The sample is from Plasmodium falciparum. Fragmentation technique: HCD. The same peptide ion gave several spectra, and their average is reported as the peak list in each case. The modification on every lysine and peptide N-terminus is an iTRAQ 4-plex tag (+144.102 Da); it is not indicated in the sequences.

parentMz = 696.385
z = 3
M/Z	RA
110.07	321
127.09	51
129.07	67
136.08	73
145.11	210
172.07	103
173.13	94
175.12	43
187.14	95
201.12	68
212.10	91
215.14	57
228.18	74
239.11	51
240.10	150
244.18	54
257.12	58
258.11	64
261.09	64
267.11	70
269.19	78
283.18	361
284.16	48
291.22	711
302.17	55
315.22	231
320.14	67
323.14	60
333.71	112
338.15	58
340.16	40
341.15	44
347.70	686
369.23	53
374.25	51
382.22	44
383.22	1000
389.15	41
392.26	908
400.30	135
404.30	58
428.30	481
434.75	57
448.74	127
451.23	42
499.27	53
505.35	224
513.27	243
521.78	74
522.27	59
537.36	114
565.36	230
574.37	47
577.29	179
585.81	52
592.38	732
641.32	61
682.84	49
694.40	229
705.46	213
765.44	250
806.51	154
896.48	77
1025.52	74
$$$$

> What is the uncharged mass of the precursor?
Using (m/z − 1.00728) × 3, the mass is 2086.133 Da.

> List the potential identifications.
VAIHEAMEQQTISITK
Reliability: very strong, 99%

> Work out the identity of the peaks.
immonium H 110.07, cleaved tag 145.11, int IS-CO 173.13, int TI-CO 187.14, int IS 201.12, int TI 215.14, int HE-CO 239.11, int EQ-H2O 240.10, b1 244.18, int QQ 257.12, int EQ 258.11, int ME 261.09, int HE 267.11, b4++ 283.18, int TIS-H2O 284.16, y1 291.22, int TIS 302.17, b2 315.22, int HEA-H2O 320.14, int HEA 338.15, b5++ 347.70, y2-H2O 374.25, b6++ 383.22, int MEQ 389.15, y2 392.26, a3 400.30, b3 428.30, b7++ 448.74, int AIHE 451.23, y3 505.35, b8++ 513.27, a4 537.36, b4 565.36, y4-H2O 574.37, b9++ 577.29, y4 592.38, b10++ 641.32, b11-H2O++ 682.84, b5 694.40, y5 705.46, b6 765.44, y6 806.51, b7 896.48, b8 1025.52

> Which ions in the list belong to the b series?
b1, b2, b3, b4, b5, b6, b7, b8, b9 and b10.

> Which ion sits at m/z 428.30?
The signal at m/z 428.30 corresponds to b3, namely the first 3 residues (VAI), charge 1+.

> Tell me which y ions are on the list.
y1, y2, y3, y4, y5 and y6.